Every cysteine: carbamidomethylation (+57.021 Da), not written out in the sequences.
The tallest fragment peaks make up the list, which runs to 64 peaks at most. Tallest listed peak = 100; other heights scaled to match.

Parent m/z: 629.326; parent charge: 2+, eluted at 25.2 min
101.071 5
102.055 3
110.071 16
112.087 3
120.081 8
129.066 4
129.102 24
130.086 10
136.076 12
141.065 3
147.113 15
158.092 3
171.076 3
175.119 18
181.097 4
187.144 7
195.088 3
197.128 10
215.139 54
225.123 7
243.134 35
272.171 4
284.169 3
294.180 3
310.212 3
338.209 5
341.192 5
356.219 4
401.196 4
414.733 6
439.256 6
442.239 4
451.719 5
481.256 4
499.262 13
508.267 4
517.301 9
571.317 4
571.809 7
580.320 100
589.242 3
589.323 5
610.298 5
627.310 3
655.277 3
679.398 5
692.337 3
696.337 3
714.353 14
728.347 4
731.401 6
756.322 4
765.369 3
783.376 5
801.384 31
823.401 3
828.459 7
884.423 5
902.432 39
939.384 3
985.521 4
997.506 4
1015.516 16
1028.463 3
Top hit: ELLTSSQGTGHK (prob. 99%)
Cleavages seen: 9 of 11; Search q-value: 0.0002; Organism: Homo sapiens; Precursor neutral mass: 1256.637 Da; Order taken from the database: E1-L2, S6-Q7
Matched peaks: 101.07 immonium Q, 102.06 a1, 110.07 immonium H, 129.10 y1-H2O, 130.09 y1-NH3, 147.11 y1, 195.09 int(GH), 215.14 a2, 225.12 b2-H2O, 243.13 b2, 284.17 y2, 338.21 b3-H2O, 341.19 y3, 356.22 b3, 401.20 y8 2+, 439.26 b4-H2O, 442.24 y4, 451.72 y9 2+, 481.26 y5-H2O, 499.26 y5, 508.27 y10 2+, 610.30 y6-NH3, 696.34 y7-H2O, 714.35 y7, 783.38 y8-H2O, 801.38 y8, 884.42 y9-H2O, 902.43 y9, 997.51 y10-H2O, 1015.52 y10

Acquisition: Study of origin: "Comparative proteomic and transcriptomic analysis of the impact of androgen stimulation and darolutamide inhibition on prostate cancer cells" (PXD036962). organism=Homo sapiens. Proteins were subjected to digestion with trypsin. Run on Q Exactive Plus, fragmented with HCD.